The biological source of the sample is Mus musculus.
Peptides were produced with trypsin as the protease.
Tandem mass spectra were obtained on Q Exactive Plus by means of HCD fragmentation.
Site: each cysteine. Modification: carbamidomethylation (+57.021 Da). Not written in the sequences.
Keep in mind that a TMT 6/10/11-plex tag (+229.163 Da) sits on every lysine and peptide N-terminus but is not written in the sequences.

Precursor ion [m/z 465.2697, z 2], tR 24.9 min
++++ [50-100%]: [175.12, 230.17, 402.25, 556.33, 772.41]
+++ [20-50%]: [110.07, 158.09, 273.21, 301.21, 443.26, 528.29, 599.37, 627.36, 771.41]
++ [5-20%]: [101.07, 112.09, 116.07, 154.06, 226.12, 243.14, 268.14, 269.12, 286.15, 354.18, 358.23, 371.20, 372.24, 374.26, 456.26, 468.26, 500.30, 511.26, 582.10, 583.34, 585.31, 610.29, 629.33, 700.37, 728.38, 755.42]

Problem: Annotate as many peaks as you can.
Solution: 175.12 = y1 +R; 528.29 = y5; 629.33 = y6 +T; 301.21 = b1 +A; 402.25 = b2 +T; 556.33 = b4 +PG; 627.36 = b5 +A; 755.42 = b6 +Q; 158.09 = y1-17; 286.15 = y2-17; 511.26 = y5-17; 273.21 = a1; 374.26 = a2; 599.37 = a5; 456.26 = p-18^2; 226.12 = internal PGA; 354.18 = internal PGAQ; 101.07 = imm. Q; 112.09 = imm. R-17; 230.17 = cleaved tag

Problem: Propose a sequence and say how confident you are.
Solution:
1) ATPGAQR | probable